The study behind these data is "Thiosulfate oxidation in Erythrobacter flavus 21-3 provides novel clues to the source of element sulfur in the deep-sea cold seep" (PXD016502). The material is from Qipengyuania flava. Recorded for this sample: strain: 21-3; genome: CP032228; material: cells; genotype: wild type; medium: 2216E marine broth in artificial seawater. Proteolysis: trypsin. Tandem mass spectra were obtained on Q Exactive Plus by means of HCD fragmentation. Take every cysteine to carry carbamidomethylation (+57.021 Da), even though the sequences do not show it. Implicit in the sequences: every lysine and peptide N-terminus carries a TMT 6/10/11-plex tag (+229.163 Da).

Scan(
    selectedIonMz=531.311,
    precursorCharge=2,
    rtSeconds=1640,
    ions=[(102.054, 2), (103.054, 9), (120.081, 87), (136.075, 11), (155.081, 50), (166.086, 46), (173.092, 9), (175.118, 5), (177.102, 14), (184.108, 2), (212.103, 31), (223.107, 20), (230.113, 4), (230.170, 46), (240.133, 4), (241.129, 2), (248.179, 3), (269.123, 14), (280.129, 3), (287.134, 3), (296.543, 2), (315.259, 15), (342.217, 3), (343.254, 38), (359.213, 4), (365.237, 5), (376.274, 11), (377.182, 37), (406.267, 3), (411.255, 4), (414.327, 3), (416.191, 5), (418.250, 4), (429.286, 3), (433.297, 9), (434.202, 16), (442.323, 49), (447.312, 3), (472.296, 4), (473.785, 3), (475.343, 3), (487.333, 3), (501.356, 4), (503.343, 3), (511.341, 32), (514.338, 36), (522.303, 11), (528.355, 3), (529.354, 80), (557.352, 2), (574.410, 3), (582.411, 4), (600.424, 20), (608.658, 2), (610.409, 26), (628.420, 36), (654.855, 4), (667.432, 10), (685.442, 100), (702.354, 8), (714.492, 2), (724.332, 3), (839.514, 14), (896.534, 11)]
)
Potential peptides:
  IVSVGPGGF (99%)
Molecular formula: C47[13C]4H81N10[15N]O13
Calculated monoisotopic mass: 1060.6120 Da
Explained intensity: 79%
Backbone bonds with an ion: 8 of 8
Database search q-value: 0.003
Termini: one end was not made by the enzyme
Order taken from the database: none
Explained peaks:
120.081 imm(F)
155.081 int. GP
166.086 y1
212.103 int. GPG
223.107 y2
230.170 cleaved tag
269.123 int. GPGG
280.129 y3
315.259 a1
343.254 b1
377.182 y4
414.327 a2
434.202 y5
442.323 b2
501.356 a3
511.341 b3-H2O
522.303 precursor-H2O^2
529.354 b3
600.424 a4
610.409 b4-H2O
628.420 b4
667.432 b5-H2O
685.442 b5
839.514 b7
896.534 b8